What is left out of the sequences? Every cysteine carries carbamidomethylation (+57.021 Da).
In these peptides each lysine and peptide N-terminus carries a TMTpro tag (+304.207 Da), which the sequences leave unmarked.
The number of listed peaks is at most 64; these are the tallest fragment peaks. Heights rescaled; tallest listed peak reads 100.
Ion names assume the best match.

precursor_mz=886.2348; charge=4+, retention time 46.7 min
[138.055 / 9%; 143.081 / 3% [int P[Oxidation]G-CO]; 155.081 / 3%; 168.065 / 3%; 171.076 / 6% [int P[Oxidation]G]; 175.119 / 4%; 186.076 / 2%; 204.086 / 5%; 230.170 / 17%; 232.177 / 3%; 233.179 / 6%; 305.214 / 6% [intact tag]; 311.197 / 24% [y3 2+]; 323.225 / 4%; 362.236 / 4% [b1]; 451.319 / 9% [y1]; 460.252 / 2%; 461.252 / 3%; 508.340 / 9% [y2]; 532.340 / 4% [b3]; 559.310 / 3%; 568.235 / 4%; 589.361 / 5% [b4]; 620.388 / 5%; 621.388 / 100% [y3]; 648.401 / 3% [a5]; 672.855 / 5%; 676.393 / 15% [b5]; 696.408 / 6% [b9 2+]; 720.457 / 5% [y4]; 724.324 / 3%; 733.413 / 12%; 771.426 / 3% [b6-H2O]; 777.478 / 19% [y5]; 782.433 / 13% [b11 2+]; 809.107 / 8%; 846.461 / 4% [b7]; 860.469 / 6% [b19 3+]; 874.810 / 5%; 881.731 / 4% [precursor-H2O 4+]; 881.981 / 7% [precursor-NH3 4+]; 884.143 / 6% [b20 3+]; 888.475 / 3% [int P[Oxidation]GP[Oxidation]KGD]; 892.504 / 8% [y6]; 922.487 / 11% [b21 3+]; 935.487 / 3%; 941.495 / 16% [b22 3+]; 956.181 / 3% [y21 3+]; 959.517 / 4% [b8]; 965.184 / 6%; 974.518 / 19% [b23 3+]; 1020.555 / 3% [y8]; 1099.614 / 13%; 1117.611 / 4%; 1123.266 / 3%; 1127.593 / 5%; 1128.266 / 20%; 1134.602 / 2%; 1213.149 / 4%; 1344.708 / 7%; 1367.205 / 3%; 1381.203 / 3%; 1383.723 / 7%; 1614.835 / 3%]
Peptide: GGLGSP[Oxidation]GP[Oxidation]KGDKGEP[Oxidation]GGP[Oxidation]GADGVP[Oxidation]GK
Confidence: medium
Alternative assignments: none

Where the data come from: organism=Homo sapiens. Digested with trypsin. Instrument used: Orbitrap Exploris 480. Fragmentation used: HCD.